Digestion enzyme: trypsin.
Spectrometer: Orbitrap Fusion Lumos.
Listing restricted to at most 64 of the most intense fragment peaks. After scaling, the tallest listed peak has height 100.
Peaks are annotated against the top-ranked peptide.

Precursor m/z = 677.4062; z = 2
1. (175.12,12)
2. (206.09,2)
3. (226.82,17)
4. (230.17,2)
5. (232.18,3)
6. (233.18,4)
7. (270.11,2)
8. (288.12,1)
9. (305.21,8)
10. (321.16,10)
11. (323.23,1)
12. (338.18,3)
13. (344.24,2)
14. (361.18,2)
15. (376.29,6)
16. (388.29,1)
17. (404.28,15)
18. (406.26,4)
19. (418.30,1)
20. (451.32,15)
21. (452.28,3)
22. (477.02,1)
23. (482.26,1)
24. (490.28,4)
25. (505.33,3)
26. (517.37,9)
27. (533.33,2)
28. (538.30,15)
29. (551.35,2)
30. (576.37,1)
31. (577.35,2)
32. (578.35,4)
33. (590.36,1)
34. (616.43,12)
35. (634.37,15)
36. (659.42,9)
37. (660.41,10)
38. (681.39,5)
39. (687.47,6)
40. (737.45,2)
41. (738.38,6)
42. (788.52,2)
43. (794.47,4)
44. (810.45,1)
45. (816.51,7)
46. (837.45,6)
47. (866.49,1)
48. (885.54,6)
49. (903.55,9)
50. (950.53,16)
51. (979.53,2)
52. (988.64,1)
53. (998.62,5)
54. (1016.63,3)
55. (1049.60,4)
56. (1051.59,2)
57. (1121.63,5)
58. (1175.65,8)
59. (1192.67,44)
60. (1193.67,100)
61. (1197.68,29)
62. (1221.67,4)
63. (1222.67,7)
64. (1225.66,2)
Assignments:
950.53	y8
404.28	b1
538.30	y4
175.12	y1
616.43	b3
321.16	y2-NH3
517.37	b2
903.55	b6
305.21	intact tag
816.51	b5
687.47	b4
837.45	y7
738.38	y6
376.29	a1
885.54	b6-H2O
998.62	b7-H2O
338.18	y2
1016.63	b7
361.18	y6-NH3++
270.11	int(AES-H2O)
788.52	a5
988.64	a7
288.12	int(AES)
Possible identities:
* (+304.21)-VLVAESLYR (0.99)
Modified residues: a TMTpro tag on the N-terminus; Chemical formula: C56[13C]7H105N13[15N]2O17; Calculated monoisotopic mass: 1352.7988 Da; Bonds covered: 8 of 8; Stretches of unproven order: none
Probably co-isolated: (+304.21)-FAGTLQGAIETGQK(+304.21) (3+, m/z 677.06): y1 451.32, b4 681.39, y4 737.45, b5 794.47, y5 866.49